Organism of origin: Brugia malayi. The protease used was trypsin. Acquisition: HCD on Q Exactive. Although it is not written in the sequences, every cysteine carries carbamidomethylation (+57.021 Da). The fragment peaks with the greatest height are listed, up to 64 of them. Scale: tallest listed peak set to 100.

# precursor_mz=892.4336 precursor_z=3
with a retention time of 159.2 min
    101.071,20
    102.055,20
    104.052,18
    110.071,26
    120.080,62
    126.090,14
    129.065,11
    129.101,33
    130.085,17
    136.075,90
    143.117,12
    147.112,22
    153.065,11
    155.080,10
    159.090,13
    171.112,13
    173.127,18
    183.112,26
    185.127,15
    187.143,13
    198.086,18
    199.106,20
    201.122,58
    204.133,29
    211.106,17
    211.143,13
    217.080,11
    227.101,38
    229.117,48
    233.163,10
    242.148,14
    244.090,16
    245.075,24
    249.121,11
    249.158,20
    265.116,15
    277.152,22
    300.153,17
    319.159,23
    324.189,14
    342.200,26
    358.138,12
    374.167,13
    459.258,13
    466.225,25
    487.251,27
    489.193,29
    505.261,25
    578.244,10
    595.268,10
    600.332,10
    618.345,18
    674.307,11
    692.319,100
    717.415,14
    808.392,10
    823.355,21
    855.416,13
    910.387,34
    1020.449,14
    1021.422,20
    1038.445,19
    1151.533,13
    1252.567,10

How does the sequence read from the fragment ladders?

The precursor, m/z 892.4336 with charge state 3+, has neutral mass 2674.279 Da.

y ions in order from the C-terminus, measured from water plus a proton (19.018):
y1 147.112: +128.094 = K
y2 204.133: +57.021 = G
y3 319.159: +115.026 = D
y4 466.225: +147.066 = F
y5 595.268: +129.043 = E
y6 692.319: +97.051 = P
y7 823.355: +131.036 = M
y8 910.387: +87.032 = S
y9 1038.445: +128.058 = Q
y10 1151.533: +113.088 = L/I
y11 1252.567: +101.034 = T
Delta mass, final y ion to intact peptide (MH+): 1422.72 = a gap, not read here

b-ion series, N-terminus onward, starting at 1.007 (a proton):
b2 229.117: +228.110 = a gap (could be D + L/I, or E + V, or M + P, in either order)
b3 342.200: +113.083 = L/I
b4 505.261: +163.061 = Y
b5 618.345: +113.084 = L/I
b6 717.415: +99.070 = V

Given the precursor mass, the b ion at 717.415 and the y ion at 1252.567 break bonds that are 706.31 apart: a gap, not read here

Result: [228.110 Da]LYLV[706.31 Da]TLQSMPEFDGK, incomplete where a mass is shown. L = Leu or Ile.

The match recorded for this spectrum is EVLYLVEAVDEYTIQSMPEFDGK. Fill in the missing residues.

- EV: calculated 228.111, observed 228.110
- EAVDEY: calculated 706.281, observed 706.31
Peptide mass: 2674.272 Da (calculated).

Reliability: 0.99
Assigned peaks: {"imm Q": 101.07, "a1": 102.06, "imm M": 104.05, "imm F": 120.08, "y1-H2O": 129.10, "y1-NH3": 130.09, "imm Y": 136.08, "internal AV-CO": 143.12, "y1": 147.11, "internal AV": 171.11, "internal PE-CO": 199.11, "a2": 201.12, "y2": 204.13, "b2-H2O": 211.11, "internal DE-CO": 217.08, "internal PE": 227.10, "b2": 229.12, "internal IQ": 242.15, "internal DE": 245.08, "internal LY-CO": 249.16, "internal YT": 265.12, "internal LY": 277.15, "internal VEA": 300.15, "y3": 319.16, "b3-H2O": 324.19, "b3": 342.20, "internal MPE": 358.14, "internal PEF": 374.17, "y4": 466.23, "b4-H2O": 487.25, "internal PEFD": 489.19, "b4": 505.26, "y5-NH3": 578.24, "y5": 595.27, "b5-H2O": 600.33, "b5": 618.35, "y6-H2O": 674.31, "y6": 692.32, "b6": 717.42, "y7": 823.36, "y8": 910.39, "y9-NH3": 1021.42, "y9": 1038.45, "y10": 1151.53, "y11": 1252.57}